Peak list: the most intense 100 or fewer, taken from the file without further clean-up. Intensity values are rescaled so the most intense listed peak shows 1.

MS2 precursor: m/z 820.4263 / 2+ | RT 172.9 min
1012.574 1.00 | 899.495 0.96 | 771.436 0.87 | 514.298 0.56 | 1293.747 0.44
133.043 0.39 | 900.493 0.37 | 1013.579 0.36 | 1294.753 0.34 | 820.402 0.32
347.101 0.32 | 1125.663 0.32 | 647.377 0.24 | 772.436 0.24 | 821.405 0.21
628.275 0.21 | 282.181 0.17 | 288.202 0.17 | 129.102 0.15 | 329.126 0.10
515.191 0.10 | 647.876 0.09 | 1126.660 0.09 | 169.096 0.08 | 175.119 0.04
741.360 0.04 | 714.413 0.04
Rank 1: ADC[Carbamidomethyl]PALLQGSLPELR
Confidence: 0.99
Elemental formula: C70H118N20O23S
Calculated mass: 1638.8399 Da
Mass error: -1.2 ppm
Matched intensity: 92%
Backbone bonds with an ion: 9 of 14
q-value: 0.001
Source protein: Glutathione peroxidase (PP_1686, Q88M88)
Location: 41-55
Protein's organism: Pseudomonas putida
Measured neutral mass: 1638.838 Da
Peptide ends: one end was not made by the enzyme
Order taken from the database: A1-C3, P4-A5, S10-L11, P12-E13
Marked peaks:
mz,ion
133.04,C(cam) immonium
169.10,PA internal
175.12,y1
282.18,PAL internal
288.20,y2
329.13,C[Carbamidomethyl]PA internal
347.10,b3
514.30,y4
515.19,b5
628.28,b6
647.38,y12^2
647.88,y12^2 13C
714.41,y6
741.36,b7
771.44,y7
772.44,y7 13C
899.50,y8
900.49,y8 13C
1012.57,y9
1013.58,y9 13C
1125.66,y10
1126.66,y10 13C
1293.75,y12
1294.75,y12 13C

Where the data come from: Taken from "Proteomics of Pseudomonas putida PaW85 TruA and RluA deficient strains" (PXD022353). Sample: Pseudomonas putida KT2440. Recorded for this sample: strain: PaW85 (KT2440 isogenic); material: whole cells; genotype: rluA deletion; medium: M9 glucose + casamino acids; time: mid-log phase. Proteins were subjected to digestion with trypsin. Measured on LTQ Orbitrap XL.